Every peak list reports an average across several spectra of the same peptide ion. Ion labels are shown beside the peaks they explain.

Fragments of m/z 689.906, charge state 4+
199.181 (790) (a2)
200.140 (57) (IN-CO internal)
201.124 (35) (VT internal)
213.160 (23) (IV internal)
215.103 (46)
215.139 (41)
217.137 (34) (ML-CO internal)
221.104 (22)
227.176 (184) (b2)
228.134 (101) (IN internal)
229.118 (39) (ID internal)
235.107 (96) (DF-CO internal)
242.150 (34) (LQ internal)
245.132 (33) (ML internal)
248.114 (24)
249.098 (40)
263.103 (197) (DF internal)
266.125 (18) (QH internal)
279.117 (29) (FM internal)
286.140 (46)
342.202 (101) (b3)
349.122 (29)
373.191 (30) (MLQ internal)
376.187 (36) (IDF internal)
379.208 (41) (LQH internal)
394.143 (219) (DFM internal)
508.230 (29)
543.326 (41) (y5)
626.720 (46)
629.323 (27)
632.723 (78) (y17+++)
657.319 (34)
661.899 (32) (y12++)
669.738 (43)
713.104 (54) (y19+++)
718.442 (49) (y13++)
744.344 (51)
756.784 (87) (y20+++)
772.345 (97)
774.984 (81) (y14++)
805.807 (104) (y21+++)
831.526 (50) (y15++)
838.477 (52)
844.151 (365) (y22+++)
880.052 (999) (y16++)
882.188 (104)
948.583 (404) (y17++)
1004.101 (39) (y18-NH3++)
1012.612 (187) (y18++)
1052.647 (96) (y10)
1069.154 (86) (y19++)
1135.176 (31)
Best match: LIDFMLQHPILINRPIVVTPLGTR
Probability: 99%
Molecular formula: C128H214N34O31S
Share of listed intensity explained: 86%
Bonds covered: 13 of 23
Source protein: Arsenate reductase (arsC, P0AB96)
Protein positions: 81-104
Taxon: Escherichia coli
Order not shown by the fragments: N13-R14, P15-T19, P20-R24

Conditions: Organism(s): Escherichia coli. Precursor fragmentation: HCD.